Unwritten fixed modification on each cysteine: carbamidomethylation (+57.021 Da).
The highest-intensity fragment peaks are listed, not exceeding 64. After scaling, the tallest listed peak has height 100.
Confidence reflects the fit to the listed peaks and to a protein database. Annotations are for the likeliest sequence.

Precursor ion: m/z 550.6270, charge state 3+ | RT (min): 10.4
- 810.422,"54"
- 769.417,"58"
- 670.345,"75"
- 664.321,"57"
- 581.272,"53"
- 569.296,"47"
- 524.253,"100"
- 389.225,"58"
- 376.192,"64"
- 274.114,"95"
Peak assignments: 569.296: y5 | 670.345: y6 | 769.417: y7 | 524.253: b5 | 581.272: b6 | 810.422: b8 | 664.321: b7-H2O
ID: HAVSEGTKAVTKFTSS 0.90
Elemental formula: C71H116N20O25; Calculated monoisotopic mass: 1648.8420 Da; Precursor mass error: +10.4 ppm; Bonds covered: 6 of 15; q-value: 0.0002; Observed mass: 1648.859 Da; Order not fixed by the main ion series: H1-E5, T7-K8, K12-S16

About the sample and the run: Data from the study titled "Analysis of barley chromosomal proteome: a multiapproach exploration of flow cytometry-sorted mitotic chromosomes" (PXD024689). Origin (species): Hordeum vulgare. Digest: trypsin. MS used: maXis.